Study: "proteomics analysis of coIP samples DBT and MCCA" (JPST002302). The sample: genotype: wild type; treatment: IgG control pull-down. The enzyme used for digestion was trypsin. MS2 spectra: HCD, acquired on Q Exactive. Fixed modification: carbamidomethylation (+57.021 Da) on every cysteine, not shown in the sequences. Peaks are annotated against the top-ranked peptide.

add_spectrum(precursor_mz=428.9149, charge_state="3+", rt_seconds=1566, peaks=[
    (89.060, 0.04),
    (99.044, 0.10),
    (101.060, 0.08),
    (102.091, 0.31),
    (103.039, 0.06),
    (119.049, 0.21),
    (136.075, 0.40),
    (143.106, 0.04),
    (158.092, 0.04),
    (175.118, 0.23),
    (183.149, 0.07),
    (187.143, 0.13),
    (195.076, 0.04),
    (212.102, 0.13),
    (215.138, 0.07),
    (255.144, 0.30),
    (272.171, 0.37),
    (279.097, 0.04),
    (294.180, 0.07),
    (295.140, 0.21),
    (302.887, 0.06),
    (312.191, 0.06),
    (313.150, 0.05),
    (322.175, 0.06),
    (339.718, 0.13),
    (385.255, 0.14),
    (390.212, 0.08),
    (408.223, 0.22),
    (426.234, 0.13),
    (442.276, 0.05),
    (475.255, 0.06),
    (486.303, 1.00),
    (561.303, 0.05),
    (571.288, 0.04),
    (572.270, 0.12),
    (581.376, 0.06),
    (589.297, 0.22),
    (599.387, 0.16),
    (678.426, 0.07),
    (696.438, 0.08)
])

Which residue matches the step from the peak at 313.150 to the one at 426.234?
Observed 113.084, residue mass 113.084, matched to leucine or isoleucine (L/I).

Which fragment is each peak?
immonium Y (136.075), y1-NH3 (158.092), y1 (175.118), internal-TI-CO (187.143), b2-NH3 (195.076), b2 (212.102), internal-TI (215.138), y2-NH3 (255.144), y2 (272.171), internal-PTI-H2O (294.180), b3-H2O (295.140), internal-PTI (312.191), b3 (313.150), y6-H2O^2 (339.718), y3 (385.255), b4-H2O (408.223), b4 (426.234), internal-PTIY (475.255), y4 (486.303), a5 (561.303), b5-H2O (571.288), b5-NH3 (572.270), y5-H2O (581.376), b5 (589.297), y5 (599.387), y6-H2O (678.426), y6 (696.438)

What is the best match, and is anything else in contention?
  NPTIYPLTLPR | 0.99